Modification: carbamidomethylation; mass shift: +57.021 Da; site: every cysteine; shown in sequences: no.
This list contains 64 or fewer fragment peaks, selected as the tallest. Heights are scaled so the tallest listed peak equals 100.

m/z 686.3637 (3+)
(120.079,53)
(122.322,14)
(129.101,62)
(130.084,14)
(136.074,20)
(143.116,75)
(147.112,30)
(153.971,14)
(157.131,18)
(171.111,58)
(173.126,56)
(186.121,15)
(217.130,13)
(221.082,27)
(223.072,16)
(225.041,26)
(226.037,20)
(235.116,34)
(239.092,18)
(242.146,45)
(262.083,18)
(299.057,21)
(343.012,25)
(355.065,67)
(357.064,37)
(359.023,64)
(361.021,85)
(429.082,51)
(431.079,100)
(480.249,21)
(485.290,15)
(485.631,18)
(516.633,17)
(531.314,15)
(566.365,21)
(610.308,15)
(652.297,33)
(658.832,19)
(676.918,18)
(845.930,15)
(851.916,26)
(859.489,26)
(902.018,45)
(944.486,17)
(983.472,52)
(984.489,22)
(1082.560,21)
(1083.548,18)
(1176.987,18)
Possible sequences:
  GIALGELSPHVFAIGDAAYR	90%
Chemical formula: C94H145N25O27 | Monoisotopic mass: 2056.0742 Da | Error: -2.4 ppm | Explained intensity: 28% | Order not fixed by the main ion series: G1-I2, G5-S8, F12-I14, G15-D16, A17-R20
Explained peaks: 143.116 (a2+); 171.111 (b2+); 120.079 (F immonium); 983.472 (y9+); 242.146 (b3+); 652.297 (y6+); 851.916 (y16++); 480.249 (y4+); 1082.560 (y10+); 136.074 (Y immonium); 658.832 (y12++); 610.308 (y11++)

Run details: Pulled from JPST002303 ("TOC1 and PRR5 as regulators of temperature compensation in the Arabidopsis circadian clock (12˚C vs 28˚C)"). This sample is of Arabidopsis thaliana origin. Peptides were produced with trypsin as the protease. How were the spectra acquired? On Orbitrap Exploris 480, using HCD.